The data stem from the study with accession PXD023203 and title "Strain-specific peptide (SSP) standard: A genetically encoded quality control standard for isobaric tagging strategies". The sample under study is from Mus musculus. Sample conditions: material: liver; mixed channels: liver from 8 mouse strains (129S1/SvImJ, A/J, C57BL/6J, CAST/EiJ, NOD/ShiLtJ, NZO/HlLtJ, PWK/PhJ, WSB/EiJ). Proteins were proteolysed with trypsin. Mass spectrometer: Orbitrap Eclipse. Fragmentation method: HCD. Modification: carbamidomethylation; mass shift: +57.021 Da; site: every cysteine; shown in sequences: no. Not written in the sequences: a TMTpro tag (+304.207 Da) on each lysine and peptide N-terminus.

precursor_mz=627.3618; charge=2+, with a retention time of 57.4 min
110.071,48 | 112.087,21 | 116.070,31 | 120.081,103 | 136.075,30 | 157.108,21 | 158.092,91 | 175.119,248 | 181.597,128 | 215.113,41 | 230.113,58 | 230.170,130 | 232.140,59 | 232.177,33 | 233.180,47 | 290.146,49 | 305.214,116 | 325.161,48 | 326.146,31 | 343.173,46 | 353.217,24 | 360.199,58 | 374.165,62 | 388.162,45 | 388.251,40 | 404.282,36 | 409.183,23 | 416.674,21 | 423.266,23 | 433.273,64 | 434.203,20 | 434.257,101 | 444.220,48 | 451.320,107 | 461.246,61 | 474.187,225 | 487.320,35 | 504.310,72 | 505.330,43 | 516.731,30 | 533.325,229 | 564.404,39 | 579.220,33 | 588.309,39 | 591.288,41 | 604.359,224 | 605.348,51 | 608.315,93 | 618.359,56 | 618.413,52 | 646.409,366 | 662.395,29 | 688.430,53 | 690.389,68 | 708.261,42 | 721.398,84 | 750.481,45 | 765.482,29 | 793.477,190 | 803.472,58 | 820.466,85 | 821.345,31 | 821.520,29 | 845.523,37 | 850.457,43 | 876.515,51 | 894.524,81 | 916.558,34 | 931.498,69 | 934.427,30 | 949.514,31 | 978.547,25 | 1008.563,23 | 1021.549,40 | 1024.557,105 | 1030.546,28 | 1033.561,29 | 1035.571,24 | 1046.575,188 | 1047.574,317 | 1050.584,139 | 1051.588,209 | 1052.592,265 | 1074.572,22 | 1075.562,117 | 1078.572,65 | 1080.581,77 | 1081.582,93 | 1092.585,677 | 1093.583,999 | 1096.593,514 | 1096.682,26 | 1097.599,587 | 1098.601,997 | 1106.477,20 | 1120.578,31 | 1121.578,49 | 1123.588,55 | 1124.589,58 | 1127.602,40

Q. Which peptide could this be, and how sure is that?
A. {"T(fo)VIFTQGR": "90%"}

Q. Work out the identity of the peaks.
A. 112.087 is immonium R-17, 120.081 is immonium F, 157.108 is y1-18, 158.092 is y1-17, 175.119 is y1, 215.113 is y2-17, 232.140 is y2, 305.214 is intact tag, 343.173 is y3-17, 360.199 is y3, 434.203 is int(FTQG), 434.257 is b1, 444.220 is y4-17, 461.246 is y4, 505.330 is a2, 533.325 is b2, 591.288 is y5-17, 608.315 is y5, 618.359 is precursor-18^2+, 618.413 is a3, 646.409 is b3, 721.398 is y6, 765.482 is a4, 793.477 is b4, 820.466 is y7, 876.515 is b5-18, 894.524 is b5

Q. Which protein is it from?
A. Adenosine kinase (Adk, P55264), residues 277 to 284.